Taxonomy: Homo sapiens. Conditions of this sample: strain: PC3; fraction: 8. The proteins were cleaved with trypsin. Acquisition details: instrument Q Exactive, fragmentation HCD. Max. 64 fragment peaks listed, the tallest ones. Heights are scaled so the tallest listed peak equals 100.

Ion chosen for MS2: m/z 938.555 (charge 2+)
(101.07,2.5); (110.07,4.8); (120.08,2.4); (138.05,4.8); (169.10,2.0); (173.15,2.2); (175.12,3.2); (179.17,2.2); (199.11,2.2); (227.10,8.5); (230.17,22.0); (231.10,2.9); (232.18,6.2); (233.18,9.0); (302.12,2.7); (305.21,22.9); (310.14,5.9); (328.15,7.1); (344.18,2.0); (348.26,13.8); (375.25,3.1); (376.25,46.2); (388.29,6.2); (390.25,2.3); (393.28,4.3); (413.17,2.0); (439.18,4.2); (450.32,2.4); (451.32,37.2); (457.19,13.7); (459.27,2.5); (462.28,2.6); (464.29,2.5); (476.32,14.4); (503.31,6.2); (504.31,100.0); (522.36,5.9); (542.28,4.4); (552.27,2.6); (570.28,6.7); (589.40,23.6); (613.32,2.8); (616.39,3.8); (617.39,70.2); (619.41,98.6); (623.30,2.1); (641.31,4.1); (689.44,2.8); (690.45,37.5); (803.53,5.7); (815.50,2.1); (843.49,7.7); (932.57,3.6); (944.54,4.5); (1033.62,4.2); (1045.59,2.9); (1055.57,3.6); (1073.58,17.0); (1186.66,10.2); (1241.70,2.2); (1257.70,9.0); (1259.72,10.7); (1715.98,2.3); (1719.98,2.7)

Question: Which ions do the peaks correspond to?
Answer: 451.32 is y1; 522.36 is y2; 619.41 is y3; 690.45 is y4; 803.53 is y5; 932.57 is y6; 1033.62 is y7; 1259.72 is y9; 376.25 is b1; 504.31 is b2; 617.39 is b3; 843.49 is b5; 944.54 is b6; 1073.58 is b7; 1186.66 is b8; 1257.70 is b9; 1241.70 is y9-H2O; 1055.57 is b7-H2O; 348.26 is a1; 476.32 is a2; 589.40 is a3; 815.50 is a5; 1045.59 is a7; 169.10 is int(AP); 199.11 is int(PE-CO); 227.10 is int(PE); 231.10 is int(ET); 310.14 is int(PET-H2O); 328.15 is int(PET); 344.18 is int(TEI); 457.19 is int(PETE); 570.28 is int(PETEI); 641.31 is int(PETEIA); 101.07 is immonium Q; 305.21 is tag ion

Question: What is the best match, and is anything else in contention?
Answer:
  [+304.2071]-AQLPETEIAPAK[+304.2071] | 99%

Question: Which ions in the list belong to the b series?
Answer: b1, b2, b3, b5, b6, b7, b8 and b9.

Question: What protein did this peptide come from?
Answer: Microtubule-associated protein 4 (MAP4, P27816), residues 479 to 490.

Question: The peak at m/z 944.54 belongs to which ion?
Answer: m/z 944.54 = b6; the first 6 residues (AQLPET), charge 1+.